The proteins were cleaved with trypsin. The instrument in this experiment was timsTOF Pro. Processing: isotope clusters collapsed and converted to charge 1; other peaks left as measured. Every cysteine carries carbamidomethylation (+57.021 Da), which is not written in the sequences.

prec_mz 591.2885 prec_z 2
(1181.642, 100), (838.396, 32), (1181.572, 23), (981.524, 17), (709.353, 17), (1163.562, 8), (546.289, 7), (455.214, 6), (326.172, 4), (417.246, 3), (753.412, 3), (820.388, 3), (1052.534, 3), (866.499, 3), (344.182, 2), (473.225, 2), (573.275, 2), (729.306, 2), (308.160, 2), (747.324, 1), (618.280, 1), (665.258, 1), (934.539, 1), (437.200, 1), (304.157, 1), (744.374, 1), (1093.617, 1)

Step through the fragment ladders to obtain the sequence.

Given a precursor m/z of 591.2885 and a charge of 2+, the neutral mass equals 1180.562 Da.

y ladder as read from the C-terminus, with water plus a proton (19.018) as the base:
y ion 417.246: +398.228 = residues left unassigned
y ion 546.289: +129.043 = E
y ion 709.353: +163.064 = Y
y ion 838.396: +129.043 = E
y ion 1052.534: +214.138 = a gap, perhaps L/I + T
Gap between the last y ion and the whole peptide (MH+): 129.04 = E

The b-ion series, read from the N-terminus, with a start of 1.007 (one proton):
b ion 344.182: +343.175 = residues left unassigned
b ion 473.225: +129.043 = E

Reading, N- to C-terminus: E[gap 214.138]EYE[gap 398.228] (unresolved stretches are given as masses).

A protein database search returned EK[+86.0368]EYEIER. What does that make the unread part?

214.138: K[+86.0368], 214.132 by calculation
398.228: IER, 398.228 by calculation
Calculated mass 1180.561 Da; observed 1180.562 Da.

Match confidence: 90%
Fragment annotation: y6 at 838.396, p at 1181.572, y5 at 709.353, y4 at 546.289, b3-18 at 455.214, b2-18 at 326.172, y3 at 417.246, y6-18 at 820.388, y7 at 1052.534, b2 at 344.182, b3 at 473.225, b5-18 at 747.324, b4-18 at 618.280